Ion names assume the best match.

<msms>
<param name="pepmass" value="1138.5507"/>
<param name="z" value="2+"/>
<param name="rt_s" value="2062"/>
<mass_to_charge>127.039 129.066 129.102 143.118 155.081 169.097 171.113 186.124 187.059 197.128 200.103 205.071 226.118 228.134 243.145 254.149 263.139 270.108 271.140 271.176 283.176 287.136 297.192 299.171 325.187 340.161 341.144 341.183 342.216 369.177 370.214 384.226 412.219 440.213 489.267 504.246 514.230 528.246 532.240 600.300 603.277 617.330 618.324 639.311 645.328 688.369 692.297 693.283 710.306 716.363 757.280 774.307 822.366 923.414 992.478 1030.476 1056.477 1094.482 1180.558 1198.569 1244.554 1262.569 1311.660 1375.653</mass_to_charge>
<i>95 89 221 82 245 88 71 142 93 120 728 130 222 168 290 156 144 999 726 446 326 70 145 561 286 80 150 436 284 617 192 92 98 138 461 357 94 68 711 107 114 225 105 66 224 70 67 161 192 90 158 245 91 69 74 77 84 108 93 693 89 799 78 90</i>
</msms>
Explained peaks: y5 489.267; y8 +GM(ox)E 822.366; y9 +T 923.414; y11 +GN 1094.482; y13 +PA 1262.569; y14 +I 1375.653; b2 +AG 129.066; b3 +A 200.103; b4 +V 299.171; b8 639.311; y6-H2O 600.300; y11-CH4SO 1030.476; y13-CH4SO 1198.569; y13-H2O 1244.554; y14-CH4SO 1311.660; a4 271.176; int(APG) 226.118; int(GAV) 228.134; int(PGD) 270.108; int(PGK) 283.176; int(VAPG) 325.187; int(PAGN) 340.161; int(APGD) 341.144; int(PGDV) 369.177; int(PGKT) 384.226; int(EPGK) 412.219; int(PGDVY) 532.240; int(PGDVYI) 645.328
Proposed sequence: AGAVAPGDVYIPAGNTGM(ox)EPGKTS 0.90
PTMs: oxidation on M18 | Intensity explained: 58% | Backbone bonds with an ion: 10 of 23 | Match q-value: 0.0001 | Residues the ladder does not order: A1-G2, A5-D8, V9-Y10, P12-A13, G14-N15, G17-E19, P20-S24

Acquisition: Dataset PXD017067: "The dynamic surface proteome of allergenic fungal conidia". Recorded for this sample: organism: Alternaria alternata; material: resting conidia. The protease here was trypsin. Note that the instrument was Q Exactive.